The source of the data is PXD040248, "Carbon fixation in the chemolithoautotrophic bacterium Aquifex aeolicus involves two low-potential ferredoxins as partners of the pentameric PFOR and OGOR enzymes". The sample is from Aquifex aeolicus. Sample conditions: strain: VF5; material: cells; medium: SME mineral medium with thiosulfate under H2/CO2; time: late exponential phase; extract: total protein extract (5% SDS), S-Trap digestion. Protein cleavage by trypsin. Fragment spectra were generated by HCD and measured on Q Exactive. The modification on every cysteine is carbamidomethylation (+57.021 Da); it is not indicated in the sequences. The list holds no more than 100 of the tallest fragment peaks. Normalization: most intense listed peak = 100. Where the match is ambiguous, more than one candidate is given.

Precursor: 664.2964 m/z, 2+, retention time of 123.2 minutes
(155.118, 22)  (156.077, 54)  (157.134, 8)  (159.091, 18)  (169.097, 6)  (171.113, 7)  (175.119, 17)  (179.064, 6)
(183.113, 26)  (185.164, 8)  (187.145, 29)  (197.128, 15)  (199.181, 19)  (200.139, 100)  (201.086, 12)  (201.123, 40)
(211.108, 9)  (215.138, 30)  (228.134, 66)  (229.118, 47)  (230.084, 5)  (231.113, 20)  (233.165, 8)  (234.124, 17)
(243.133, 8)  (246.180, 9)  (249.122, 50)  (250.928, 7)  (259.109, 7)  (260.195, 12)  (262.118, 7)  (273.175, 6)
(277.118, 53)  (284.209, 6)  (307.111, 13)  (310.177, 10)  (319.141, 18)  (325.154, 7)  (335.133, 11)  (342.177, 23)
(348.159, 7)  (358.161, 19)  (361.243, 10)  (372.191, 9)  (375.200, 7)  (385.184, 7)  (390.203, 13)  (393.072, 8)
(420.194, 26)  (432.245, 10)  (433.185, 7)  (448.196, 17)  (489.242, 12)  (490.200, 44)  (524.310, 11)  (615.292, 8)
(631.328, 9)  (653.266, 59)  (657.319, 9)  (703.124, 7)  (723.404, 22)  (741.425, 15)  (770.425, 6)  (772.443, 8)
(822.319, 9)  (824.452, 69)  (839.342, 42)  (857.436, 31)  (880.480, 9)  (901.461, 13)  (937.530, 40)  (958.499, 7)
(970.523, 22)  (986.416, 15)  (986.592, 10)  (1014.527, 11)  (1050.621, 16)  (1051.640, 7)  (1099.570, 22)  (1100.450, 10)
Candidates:
1) NLNFWYGNYH, 99%
Elemental formula: C64H78N16O16
Monoisotopic mass: 1326.5782 Da
Explained intensity: 35%
Cleavages seen: 8 of 9
Source protein: Phosphate import ATP-binding protein PstB (pstB, O67154)
Position in protein: 13-22
Precursor neutral mass: 1326.578 Da
Peptide ends: one end was not made by the enzyme
Order not shown by the fragments: N1-L2
Peak annotations: {"y1": 156.077, "immonium W": 159.091, "a2": 200.139, "b2-NH3": 211.108, "b2": 228.134, "y2": 319.141, "b3-NH3": 325.154, "int YGN": 335.133, "b3": 342.177, "int LNF": 375.200, "y3": 433.185, "int NFW": 448.196, "b4": 489.242, "y4": 490.200, "y5": 653.266, "b5-H2O": 657.319, "y6-NH3": 822.319, "y6": 839.342, "y7": 986.416, "y8": 1100.450}